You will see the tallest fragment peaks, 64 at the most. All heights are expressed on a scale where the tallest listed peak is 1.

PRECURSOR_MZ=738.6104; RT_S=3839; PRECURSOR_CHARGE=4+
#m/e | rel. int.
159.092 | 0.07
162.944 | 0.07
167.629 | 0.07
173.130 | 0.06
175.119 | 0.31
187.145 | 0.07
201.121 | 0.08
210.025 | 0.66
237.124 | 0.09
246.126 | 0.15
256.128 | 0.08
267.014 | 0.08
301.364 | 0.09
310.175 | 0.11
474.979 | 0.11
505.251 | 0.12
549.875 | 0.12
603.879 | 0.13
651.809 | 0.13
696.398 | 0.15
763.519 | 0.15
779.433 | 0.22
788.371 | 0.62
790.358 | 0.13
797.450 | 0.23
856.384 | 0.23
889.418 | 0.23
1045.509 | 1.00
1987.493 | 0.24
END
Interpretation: ATGKPVAATLC[+57.0215]IGPEGDMHGVTPGEC[+57.0215]AVR, probability 0.90
Elemental formula: C123H203N37O41S3
Peak labels:
- y10+, 1045.509
- y7+, 788.371
- y1+, 175.119
- y8+, 889.418
- y16++, 856.384
- b9+, 797.450
- b9-H2O+, 779.433
- b8+, 696.398
- y4+, 505.251
- internal TPG, 256.128
- internal VT, 201.121
- internal VT-CO, 173.130

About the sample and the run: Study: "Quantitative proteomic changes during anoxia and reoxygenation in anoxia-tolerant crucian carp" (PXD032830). The sample: organism: Carassius carassius. Proteins were digested with trypsin. MS used: Q Exactive.